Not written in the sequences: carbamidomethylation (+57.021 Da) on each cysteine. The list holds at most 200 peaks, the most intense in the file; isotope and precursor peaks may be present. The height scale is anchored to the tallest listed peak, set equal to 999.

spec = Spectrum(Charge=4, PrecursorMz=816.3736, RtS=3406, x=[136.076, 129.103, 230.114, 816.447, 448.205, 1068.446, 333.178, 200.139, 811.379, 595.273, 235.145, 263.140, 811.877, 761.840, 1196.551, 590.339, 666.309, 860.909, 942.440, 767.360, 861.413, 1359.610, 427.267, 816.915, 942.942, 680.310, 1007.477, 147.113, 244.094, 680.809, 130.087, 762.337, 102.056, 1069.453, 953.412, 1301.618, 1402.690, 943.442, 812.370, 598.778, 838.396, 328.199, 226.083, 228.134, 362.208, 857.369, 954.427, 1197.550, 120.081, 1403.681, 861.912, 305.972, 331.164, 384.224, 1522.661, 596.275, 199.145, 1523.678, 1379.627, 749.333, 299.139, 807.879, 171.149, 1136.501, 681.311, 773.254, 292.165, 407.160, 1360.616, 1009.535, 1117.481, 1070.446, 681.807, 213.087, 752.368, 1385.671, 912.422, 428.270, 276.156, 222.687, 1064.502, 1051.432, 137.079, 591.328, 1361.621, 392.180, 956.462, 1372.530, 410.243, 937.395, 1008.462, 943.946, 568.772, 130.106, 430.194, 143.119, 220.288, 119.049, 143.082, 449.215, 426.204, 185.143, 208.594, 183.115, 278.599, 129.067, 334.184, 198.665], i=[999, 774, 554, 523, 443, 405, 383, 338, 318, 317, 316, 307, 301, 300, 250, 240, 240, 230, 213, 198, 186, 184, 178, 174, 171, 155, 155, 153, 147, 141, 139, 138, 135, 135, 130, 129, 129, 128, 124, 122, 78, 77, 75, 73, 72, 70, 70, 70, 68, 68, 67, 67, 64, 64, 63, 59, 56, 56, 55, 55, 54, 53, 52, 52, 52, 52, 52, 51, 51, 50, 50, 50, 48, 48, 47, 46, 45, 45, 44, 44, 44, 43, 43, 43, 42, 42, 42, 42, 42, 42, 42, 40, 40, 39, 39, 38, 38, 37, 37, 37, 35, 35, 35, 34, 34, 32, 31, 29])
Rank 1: AKQVYSTDNENEYVVYYKDDATAFN[+0.9840]GEK
Match probability: 99%
Other candidates: none in contention
Mods: deamidation on N25 | Theoretical neutral mass: 3261.4626 Da | Error: +0.8 ppm | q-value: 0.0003 | Neutral mass: 3261.465 Da | Order not fixed by the main ion series: S6-N9, N11-E12
Identified fragments:
imm(E) 102.056
imm(F) 120.081
y1-H2O 129.103
y1-NH3 130.087
y1-H2O isotope 130.106
imm(Y) 136.076
imm(Y) isotope 137.079
y1 147.113
internal VV-CO 171.149
b2-NH3 183.115
internal VV 199.145
b2 200.139
internal NE-H2O 226.083
internal QV 228.134
internal VY-CO 235.145
internal NE 244.094
internal VY 263.140
y2 276.156
internal YK 292.165
b3 328.199
y3 333.178
y3 isotope 334.184
internal YVV 362.208
internal EYV 392.180
internal NEY 407.160
b4-NH3 410.243
internal VYY 426.204
b4 427.267
b4 isotope 428.270
y4-H2O 430.194
y4 448.205
b10++ 568.772
b5 590.339
y5 595.273
y5 isotope 596.275
y11++ 598.778
y6 666.309
y12++ 680.310
y12++ isotope 680.809
y12++ 2nd isotope 681.311
y12++ 3rd isotope 681.807
y13++ 761.840
y13++ isotope 762.337
y7 767.360
y14++ 811.379
y14++ isotope 811.877
y8 838.396
y15++ 860.909
y15++ isotope 861.413
y15++ 2nd isotope 861.912
y16++ 942.440
y16++ isotope 942.942
y16++ 2nd isotope 943.442
y16++ 3rd isotope 943.946
y9 953.412
b9 1007.477
y10-NH3 1051.432
y27+++ 1064.502
y10 1068.446
y10 isotope 1069.453
y11 1196.551
y11 isotope 1197.550
y12 1359.610
y12 isotope 1360.616
y12 2nd isotope 1361.621
b12 1379.627
y13 1522.661

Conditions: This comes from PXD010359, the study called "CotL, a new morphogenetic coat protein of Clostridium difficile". Sample origin: Clostridioides difficile 630. Sample conditions: strain: 630; material: spores; extract: total spore proteins, urea 8 M. Proteolytic enzyme: trypsin. Instrument: Q Exactive HF (fragmentation by HCD).